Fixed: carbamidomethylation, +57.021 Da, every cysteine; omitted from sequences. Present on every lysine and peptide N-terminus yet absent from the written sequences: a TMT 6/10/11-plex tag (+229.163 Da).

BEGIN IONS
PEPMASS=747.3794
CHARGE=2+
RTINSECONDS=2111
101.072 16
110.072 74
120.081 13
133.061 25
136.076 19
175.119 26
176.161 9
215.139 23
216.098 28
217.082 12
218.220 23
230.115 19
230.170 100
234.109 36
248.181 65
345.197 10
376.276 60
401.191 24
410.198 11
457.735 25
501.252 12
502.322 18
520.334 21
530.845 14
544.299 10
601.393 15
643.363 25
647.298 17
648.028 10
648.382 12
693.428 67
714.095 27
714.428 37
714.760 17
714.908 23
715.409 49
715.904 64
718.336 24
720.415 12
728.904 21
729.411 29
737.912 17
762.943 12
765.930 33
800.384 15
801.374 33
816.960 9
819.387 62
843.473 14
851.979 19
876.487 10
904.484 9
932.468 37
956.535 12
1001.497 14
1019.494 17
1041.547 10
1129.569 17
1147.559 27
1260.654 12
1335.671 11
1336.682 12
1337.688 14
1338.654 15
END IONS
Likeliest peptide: ACADATLSQITN
Conf.: 99%
Other candidates: none found
PTMs: only the fixed ones | Error: +3.2 ppm | Matched intensity: 30% | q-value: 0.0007 | Observed mass: 1492.744 Da | Cleavage: one end was not made by the enzyme
Fragment assignments: {"230.170": "tag ion", "819.387": "b6", "932.468": "b7", "234.109": "y2", "801.374": "b6-H2O", "216.098": "y2-H2O", "1147.559": "b9", "133.061": "y1", "718.336": "b5", "1019.494": "b8", "1129.569": "b9-H2O", "647.298": "b4", "101.072": "imm Q", "1001.497": "b8-H2O", "217.082": "y2-NH3", "1260.654": "b10"}

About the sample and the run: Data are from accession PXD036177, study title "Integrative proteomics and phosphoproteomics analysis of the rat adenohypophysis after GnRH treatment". Sample species: Rattus norvegicus. Conditions of this sample: material: adenohypophysis; multiplexed conditions: negative control and GnRH (gonadorelin) treated. The protease used was trypsin. These are HCD spectra acquired on Q Exactive HF.